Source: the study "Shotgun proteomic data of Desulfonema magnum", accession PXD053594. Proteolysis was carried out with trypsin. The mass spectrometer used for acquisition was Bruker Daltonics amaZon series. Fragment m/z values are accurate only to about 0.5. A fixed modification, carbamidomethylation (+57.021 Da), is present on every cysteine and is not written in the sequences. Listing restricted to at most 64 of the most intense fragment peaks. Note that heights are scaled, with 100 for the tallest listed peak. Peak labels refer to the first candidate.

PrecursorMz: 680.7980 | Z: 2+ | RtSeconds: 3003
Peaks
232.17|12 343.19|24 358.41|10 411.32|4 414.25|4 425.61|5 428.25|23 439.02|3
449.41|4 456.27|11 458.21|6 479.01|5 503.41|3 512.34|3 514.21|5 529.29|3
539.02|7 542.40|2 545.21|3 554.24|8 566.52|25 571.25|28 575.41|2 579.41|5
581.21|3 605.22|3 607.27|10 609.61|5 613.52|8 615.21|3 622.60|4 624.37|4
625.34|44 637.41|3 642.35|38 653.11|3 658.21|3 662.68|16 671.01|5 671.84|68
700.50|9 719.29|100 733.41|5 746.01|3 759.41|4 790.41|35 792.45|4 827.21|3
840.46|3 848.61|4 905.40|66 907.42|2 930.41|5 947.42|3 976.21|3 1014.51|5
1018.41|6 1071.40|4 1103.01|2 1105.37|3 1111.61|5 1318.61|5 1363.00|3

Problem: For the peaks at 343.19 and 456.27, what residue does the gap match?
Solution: Between the peaks lies a gap of 113.08, matching leucine or isoleucine (L/I), for which the residue mass is 113.08.

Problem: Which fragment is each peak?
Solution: 232.17 y2 +GR, 719.29 y6, 790.41 y7 +A, 905.40 y8 +D, 1018.41 y9 +I, 343.19 b3 +LDN, 456.27 b4 +I, 571.25 b5 +D, 642.35 b6 +A, 1014.51 b9 +PCD, 605.22 y5-NH3, 554.24 b5-NH3, 625.34 b6-NH3, 1111.61 b10-H2O, 428.25 a4, 671.84 precursor-H2O 2+

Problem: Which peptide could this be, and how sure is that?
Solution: LDNIDAPCDDGR
Certainty: firm, 99%

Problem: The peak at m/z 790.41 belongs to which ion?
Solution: At m/z 790.41: y7, corresponding to the last 7 residues (APCDDGR), charge 1+.